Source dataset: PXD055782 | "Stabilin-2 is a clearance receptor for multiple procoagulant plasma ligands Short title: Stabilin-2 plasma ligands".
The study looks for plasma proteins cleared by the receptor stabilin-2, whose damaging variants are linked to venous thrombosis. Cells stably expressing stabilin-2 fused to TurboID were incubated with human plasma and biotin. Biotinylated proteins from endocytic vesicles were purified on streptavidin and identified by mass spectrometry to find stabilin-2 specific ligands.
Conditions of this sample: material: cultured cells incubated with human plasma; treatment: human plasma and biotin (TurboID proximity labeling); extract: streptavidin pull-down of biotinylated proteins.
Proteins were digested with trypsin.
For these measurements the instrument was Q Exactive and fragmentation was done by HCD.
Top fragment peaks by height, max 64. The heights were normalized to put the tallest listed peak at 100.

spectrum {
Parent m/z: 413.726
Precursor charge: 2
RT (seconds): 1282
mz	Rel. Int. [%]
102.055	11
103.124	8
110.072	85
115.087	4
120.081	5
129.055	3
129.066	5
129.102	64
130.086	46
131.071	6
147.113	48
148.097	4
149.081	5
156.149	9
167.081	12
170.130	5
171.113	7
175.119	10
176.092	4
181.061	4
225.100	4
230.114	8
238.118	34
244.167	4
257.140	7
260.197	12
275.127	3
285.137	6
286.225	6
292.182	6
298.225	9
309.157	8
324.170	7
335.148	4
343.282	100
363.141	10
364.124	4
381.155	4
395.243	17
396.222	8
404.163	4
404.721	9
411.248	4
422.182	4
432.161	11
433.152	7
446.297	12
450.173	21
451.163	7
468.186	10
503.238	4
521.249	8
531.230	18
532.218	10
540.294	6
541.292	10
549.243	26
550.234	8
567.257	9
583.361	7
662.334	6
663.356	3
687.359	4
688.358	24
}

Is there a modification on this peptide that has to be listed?
No, nothing to report.

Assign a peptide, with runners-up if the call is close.
ENHSVIK (99%)

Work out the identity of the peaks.
a1+ (102.055), immonium H (110.072), y1-H2O+ (129.102), y1-NH3+ (130.086), y1+ (147.113), HS internal (225.100), y2+ (260.197), b5-H2O++ (275.127), y5++ (292.182), HSV internal (324.170), b3-H2O+ (363.141), b3-NH3+ (364.124), b3+ (381.155), precursor-H2O++ (404.721), y4+ (446.297), b4-H2O+ (450.173), b4-NH3+ (451.163), b4+ (468.186), b5-H2O+ (549.243), b5-NH3+ (550.234), b5+ (567.257), y5+ (583.361), b6-H2O+ (662.334)

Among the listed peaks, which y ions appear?
y1, y2, y4 and y5.

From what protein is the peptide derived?
UDP-glucose:glycoprotein glucosyltransferase 2 (UGGT2, Q9NYU1), residues 949 to 955.

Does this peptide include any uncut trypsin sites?
None were missed.